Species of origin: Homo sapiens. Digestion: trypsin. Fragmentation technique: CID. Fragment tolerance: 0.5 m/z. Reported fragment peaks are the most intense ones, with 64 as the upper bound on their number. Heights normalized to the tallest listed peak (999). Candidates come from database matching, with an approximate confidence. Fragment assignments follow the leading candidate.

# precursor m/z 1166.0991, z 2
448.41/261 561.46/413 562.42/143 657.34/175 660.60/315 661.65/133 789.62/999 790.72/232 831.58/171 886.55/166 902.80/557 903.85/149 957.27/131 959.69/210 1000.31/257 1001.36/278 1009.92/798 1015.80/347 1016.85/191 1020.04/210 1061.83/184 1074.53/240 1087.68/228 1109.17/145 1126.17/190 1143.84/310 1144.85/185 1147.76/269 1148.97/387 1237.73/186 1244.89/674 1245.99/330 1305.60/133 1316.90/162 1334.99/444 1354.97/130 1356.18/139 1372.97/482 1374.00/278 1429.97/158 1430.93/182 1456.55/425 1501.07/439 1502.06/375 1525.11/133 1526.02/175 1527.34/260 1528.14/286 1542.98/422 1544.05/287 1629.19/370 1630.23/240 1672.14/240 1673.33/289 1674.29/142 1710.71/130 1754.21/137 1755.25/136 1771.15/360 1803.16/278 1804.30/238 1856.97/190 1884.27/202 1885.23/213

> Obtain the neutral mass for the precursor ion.
M = (m/z − 1.00728) × 2 = 2330.184 Da.

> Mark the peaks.
448.41 = y4, 561.46 = y5, 562.42 = y5 isotope, 660.60 = y6, 661.65 = y6 isotope, 789.62 = y7, 790.72 = y7 isotope, 831.58 = b7, 902.80 = y8, 903.85 = y8 isotope, 957.27 = y16-H2O^2, 959.69 = b8, 1009.92 = y17^2, 1015.80 = y9, 1016.85 = y9 isotope, 1087.68 = b9, 1143.84 = y10, 1144.85 = y10 isotope, 1244.89 = y11, 1245.99 = y11 isotope, 1316.90 = b11, 1354.97 = y12-H2O, 1372.97 = y12, 1374.00 = y12 isotope, 1429.97 = b12, 1501.07 = y13, 1502.06 = y13 isotope, 1526.02 = b13-NH3, 1542.98 = b13, 1544.05 = b13 isotope, 1629.19 = y14, 1630.23 = y14 isotope, 1672.14 = b14, 1673.33 = b14 isotope, 1771.15 = b15, 1803.16 = y15, 1804.30 = y15 isotope, 1884.27 = b16, 1885.23 = b16 isotope

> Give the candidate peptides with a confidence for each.
ALESQC[Propionamide]QQQTQLIEVLTAEK
Confidence: high

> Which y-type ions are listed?
y4, y5, y6, y7, y8, y9, y10, y11, y12, y13, y14, y15 and y17.

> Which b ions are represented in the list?
b7, b8, b9, b11, b12, b13, b14, b15 and b16.